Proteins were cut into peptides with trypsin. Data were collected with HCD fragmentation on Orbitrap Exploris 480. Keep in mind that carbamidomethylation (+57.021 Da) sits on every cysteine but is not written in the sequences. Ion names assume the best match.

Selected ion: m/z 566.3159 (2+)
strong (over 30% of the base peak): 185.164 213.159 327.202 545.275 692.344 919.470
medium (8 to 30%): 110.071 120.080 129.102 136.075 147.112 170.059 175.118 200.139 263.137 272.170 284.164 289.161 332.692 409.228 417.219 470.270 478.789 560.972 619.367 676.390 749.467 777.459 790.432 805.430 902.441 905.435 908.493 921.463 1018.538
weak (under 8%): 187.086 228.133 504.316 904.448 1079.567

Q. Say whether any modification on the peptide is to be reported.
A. None.

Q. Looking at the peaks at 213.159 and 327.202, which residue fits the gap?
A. With a residue mass of 114.043, asparagine (N) matches the gap of 114.043.

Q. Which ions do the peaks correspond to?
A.
175.118  y1
289.161  y3
417.219  y4
545.275  y5
692.344  y6
805.430  y7
919.470  y8
1018.538  y9
213.159  b2
327.202  b3
902.441  y8-NH3
185.164  a2
200.139  internal-NL-CO
228.133  internal-NL
120.080  F immonium

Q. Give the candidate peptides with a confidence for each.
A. LVNLFQQGGR
Confidence: 0.99
Other candidates: none close